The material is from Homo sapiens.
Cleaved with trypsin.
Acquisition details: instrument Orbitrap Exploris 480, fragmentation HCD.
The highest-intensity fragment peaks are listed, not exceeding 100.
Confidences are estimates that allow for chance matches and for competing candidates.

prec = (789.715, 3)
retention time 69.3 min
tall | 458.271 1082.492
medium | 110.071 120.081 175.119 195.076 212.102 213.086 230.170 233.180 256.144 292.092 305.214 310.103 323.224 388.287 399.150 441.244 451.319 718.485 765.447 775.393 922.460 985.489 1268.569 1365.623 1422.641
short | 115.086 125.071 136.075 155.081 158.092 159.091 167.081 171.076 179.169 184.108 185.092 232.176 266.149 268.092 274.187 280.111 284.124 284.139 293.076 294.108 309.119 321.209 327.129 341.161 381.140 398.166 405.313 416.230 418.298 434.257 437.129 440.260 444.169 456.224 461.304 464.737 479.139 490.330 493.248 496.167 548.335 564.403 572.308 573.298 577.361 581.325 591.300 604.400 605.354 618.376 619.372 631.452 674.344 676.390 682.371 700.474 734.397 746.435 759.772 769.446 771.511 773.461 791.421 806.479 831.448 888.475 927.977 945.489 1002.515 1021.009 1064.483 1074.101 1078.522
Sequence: NPDADK(+304.21)GPWC(+57.02)FTTDPSVR (prob. 0.99)
Modified residues: a TMTpro tag on K6 and carbamidomethylation on C10 | Explained intensity: 68% | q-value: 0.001 | Precursor neutral mass: 2366.123 Da | Order not shown by the fragments: N1-P2, P15-S16
Interpreted peaks: 175.119 = y1 | 274.187 = y2 | 458.271 = y4 | 573.298 = y5 | 674.344 = y6 | 775.393 = y7 | 922.460 = y8 | 1082.492 = y9 | 1268.569 = y10 | 1365.623 = y11 | 1422.641 = y12 | 927.977 = y13++ | 985.489 = y14++ | 1021.009 = y15++ | 1078.522 = y16++ | 212.102 = b2 | 327.129 = b3 | 398.166 = b4 | 945.489 = b6 | 1002.515 = b7 | 158.092 = y1-NH3 | 440.260 = y4-H2O | 441.244 = y4-NH3 | 1064.483 = y9-H2O | 195.076 = b2-NH3 | 309.119 = b3-H2O | 310.103 = b3-NH3 | 381.140 = b4-NH3 | 496.167 = b5-NH3 | 464.737 = b6-NH3++ | 493.248 = b7-NH3++ | 184.108 = a2 | 155.081 = internal-GP | 167.081 = internal-PS-H2O | 185.092 = internal-PS | 213.086 = internal-PD | 256.144 = internal-PW-CO | 284.124 = internal-PDA | 284.139 = internal-PW | 341.161 = internal-GPW | 399.150 = internal-PDAD | 444.169 = internal-PWC(+57.02) | 490.330 = internal-K(+304.21)G | 548.335 = internal-DK(+304.21) | 605.354 = internal-DK(+304.21)G | 619.372 = internal-ADK(+304.21) | 676.390 = internal-ADK(+304.21)G | 734.397 = internal-DADK(+304.21) | 773.461 = internal-K(+304.21)GPW | 831.448 = internal-PDADK(+304.21) | 888.475 = internal-PDADK(+304.21)G | 120.081 = F immonium | 159.091 = W immonium | 305.214 = intact tag